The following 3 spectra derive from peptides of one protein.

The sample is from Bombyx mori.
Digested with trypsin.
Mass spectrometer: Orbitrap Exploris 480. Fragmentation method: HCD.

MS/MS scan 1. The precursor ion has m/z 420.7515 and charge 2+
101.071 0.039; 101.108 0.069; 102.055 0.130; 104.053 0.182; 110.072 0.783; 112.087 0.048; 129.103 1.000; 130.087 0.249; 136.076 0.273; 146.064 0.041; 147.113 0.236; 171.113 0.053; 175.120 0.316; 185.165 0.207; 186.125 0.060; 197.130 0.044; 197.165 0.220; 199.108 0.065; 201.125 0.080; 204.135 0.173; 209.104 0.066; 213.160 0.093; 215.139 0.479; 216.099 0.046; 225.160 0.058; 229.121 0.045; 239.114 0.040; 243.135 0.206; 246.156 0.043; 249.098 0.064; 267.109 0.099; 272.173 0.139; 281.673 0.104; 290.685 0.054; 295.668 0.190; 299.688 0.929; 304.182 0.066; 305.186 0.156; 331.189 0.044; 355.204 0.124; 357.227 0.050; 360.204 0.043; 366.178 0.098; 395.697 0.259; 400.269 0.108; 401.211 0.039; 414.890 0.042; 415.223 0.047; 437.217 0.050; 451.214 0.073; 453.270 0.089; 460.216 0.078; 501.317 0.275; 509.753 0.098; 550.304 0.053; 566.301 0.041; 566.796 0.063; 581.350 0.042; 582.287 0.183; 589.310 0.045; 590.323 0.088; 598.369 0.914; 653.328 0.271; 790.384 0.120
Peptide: LEPTKPR
How sure: near certain, 98%
Assignments: 101.11 K immonium; 102.06 E immonium; 112.09 R-NH3 immonium; 175.12 y1+; 215.14 a2+; 243.14 b2+; 272.17 y2+; 290.69 y5-H2O++; 299.69 y5++; 355.20 y6-H2O++; 400.27 y3+; 501.32 y4+; 598.37 y5+

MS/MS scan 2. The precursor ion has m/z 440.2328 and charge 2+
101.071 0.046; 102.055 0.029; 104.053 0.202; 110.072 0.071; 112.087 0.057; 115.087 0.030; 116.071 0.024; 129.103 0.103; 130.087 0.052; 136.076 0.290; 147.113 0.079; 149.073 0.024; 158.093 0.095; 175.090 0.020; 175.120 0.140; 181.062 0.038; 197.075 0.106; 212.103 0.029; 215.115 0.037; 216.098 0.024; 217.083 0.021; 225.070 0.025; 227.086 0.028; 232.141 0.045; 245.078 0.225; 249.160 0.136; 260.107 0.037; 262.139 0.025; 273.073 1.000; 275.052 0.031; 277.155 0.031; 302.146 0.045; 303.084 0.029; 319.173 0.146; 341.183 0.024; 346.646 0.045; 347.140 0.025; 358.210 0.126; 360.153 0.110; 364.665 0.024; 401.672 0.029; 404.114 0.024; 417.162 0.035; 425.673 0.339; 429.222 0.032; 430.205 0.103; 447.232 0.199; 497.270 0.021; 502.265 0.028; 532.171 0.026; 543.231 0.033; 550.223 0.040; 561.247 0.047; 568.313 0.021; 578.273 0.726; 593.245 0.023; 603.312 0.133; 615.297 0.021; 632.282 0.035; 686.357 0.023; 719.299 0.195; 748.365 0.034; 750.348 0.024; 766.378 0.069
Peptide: IYTGSPNK
How sure: near certain, 99%
Assignments: 129.10 y1-H2O+; 130.09 y1-NH3+; 136.08 Y immonium; 147.11 y1+; 249.16 a2+; 277.16 b2+; 341.18 y3-NH3+; 358.21 y3+; 502.27 y5+; 603.31 y6+; 748.37 y7-H2O+; 766.38 y7+

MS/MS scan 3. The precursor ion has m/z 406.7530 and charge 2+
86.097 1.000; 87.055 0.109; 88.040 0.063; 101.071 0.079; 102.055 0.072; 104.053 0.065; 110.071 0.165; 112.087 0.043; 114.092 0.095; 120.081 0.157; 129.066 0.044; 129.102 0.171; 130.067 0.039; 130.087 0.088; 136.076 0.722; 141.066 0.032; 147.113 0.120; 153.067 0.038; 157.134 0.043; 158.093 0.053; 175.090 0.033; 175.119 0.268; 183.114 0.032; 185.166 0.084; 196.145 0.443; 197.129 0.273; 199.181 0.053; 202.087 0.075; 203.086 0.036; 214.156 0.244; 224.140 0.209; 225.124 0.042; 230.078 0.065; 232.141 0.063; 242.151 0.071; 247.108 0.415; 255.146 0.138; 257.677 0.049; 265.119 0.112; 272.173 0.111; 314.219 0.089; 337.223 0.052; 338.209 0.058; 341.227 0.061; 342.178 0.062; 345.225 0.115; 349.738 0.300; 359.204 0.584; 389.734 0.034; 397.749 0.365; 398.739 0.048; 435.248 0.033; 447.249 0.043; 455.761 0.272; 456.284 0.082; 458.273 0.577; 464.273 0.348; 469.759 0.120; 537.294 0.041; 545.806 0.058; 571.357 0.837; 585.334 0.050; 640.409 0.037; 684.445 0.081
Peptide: QLLVSPR
How sure: near certain, 99%
Assignments: 86.10 L/I immonium; 101.07 a1+; 112.09 R-NH3 immonium; 158.09 y1-NH3+; 175.12 y1+; 214.16 a2+; 224.14 b2-H2O+; 225.12 b2-NH3+; 242.15 b2+; 255.15 y2-NH3+; 272.17 y2+; 337.22 b3-H2O+; 338.21 b3-NH3+; 342.18 y3-NH3+; 359.20 y3+; 397.75 prec-H2O++; 458.27 y4+; 571.36 y5+; 684.45 y6+

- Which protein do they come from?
  Strictosidine synthase conserved region domain-containing protein (A0A8R2APC6).

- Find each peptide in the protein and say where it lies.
  LEPTKPR (43-49), QLLVSPR (155-161), IYTGSPNK (395-402).

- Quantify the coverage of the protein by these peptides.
  covered=22; length=705 residues; coverage=3%